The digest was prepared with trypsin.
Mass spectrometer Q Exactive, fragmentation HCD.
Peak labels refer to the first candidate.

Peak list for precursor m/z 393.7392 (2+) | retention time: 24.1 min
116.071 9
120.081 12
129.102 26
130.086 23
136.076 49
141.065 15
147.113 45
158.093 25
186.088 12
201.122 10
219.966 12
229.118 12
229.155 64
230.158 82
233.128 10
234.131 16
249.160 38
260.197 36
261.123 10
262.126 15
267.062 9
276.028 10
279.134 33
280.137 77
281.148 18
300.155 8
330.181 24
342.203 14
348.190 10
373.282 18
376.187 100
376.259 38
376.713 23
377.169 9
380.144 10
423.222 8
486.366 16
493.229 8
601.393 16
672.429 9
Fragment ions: 147.11 = y1; 260.20 = y2; 373.28 = y3; 486.37 = y4; 601.39 = y5; 672.43 = y6; 186.09 = b2; 129.10 = y1-H2O; 130.09 = y1-NH3; 158.09 = a2; 300.16 = ADI internal; 342.20 = DII internal
Best match: NADIILK
Estimated confidence: 0.98
Precursor error: -1.1 ppm | Intensity explained: 25% | Backbone bonds with an ion: 6 of 6 | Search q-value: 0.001 | Observed mass: 785.464 Da